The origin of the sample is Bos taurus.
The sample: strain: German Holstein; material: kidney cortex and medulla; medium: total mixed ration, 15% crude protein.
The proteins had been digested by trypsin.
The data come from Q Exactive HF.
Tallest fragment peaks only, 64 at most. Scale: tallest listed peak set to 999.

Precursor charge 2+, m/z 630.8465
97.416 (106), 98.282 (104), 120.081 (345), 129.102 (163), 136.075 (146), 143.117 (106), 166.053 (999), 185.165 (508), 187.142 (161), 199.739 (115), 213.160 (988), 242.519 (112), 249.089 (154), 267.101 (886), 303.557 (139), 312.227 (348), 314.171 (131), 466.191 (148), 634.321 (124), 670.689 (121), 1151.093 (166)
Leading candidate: VLVVDGGLQLTM(ox)
Match confidence: likely
Close rivals: nothing close
Identified fragments:
97.416 106 unknown
98.282 104 unknown
120.081 345 unknown
129.102 163 unknown
136.075 146 unknown
143.117 106 unknown
166.053 999 y(1)+
185.165 508 a(2)+
187.142 161 unknown
199.739 115 unknown
213.160 988 b(2)+
242.519 112 unknown
249.089 154 y(2)-H2O+
267.101 886 y(2)+
303.557 139 unknown
312.227 348 b(3)+
314.171 131 int(VVD)
466.191 148 unknown
634.321 124 unknown
670.689 121 unknown
1151.093 166 unknown